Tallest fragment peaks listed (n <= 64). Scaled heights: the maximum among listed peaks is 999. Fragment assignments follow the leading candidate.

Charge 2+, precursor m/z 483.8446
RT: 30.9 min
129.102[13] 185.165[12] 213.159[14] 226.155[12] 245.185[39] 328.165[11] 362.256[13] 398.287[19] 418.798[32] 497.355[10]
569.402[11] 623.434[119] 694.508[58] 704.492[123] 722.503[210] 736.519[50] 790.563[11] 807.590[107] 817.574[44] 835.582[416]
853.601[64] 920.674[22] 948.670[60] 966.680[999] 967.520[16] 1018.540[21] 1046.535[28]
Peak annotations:
m/z 245.185: y2
m/z 569.402: y5
m/z 398.287: b3
m/z 623.434: b5
m/z 722.503: b6
m/z 835.582: b7
m/z 704.492: b6-H2O
m/z 817.574: b7-H2O
m/z 694.508: a6
m/z 807.590: a7
m/z 966.680: p
Rank 1: RLKPKVLL (confidence 98%)
Modifications: none; Molecular formula: C46H87N13O9; Share of listed intensity explained: 85%; Taxon: Homo sapiens; Order not shown by the fragments: R1-K3, P4-K5

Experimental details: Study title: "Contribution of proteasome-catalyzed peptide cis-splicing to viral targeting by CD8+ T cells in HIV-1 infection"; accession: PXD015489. The sample was taken from Homo sapiens. Sample conditions: strain: C8166; material: T cell line cells; treatment: uninfected; extract: HLA class I-bound peptides (W6/32 immunoprecipitation). Protease: none. Acquired on Orbitrap Fusion Lumos.